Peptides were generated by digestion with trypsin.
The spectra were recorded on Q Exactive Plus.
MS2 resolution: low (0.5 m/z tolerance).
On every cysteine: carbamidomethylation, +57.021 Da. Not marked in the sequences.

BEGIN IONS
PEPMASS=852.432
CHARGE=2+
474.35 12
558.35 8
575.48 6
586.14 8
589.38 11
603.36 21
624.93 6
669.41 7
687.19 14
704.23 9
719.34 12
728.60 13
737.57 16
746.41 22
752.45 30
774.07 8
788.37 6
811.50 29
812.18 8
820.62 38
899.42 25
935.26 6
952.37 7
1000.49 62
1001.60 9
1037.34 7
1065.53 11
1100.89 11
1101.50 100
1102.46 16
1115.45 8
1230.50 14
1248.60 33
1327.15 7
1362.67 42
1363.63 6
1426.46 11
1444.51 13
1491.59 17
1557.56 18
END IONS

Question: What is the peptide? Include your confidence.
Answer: LVENFTTM[+15.9949]YDTILK (almost certain, 99%)

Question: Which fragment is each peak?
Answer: y4 (474.35), a5 (575.48), b5-NH3 (586.14), y5 (589.38), b5 (603.36), y10²⁺ (624.93), b6-NH3 (687.19), b6 (704.23), y12-H2O²⁺ (737.57), y12²⁺ (746.41), y6 (752.45), b7-NH3 (788.37), y7 (899.42), b8-NH3 (935.26), b8 (952.37), y8 (1000.49), y8 M+1 (1001.60), y9 (1101.50), y9 M+1 (1102.46), b9 (1115.45), b10 (1230.50), y10 (1248.60), y11 (1362.67), y11 M+1 (1363.63), b12 (1444.51), y12 (1491.59)

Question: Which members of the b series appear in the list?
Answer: b5, b6, b8, b9, b10 and b12.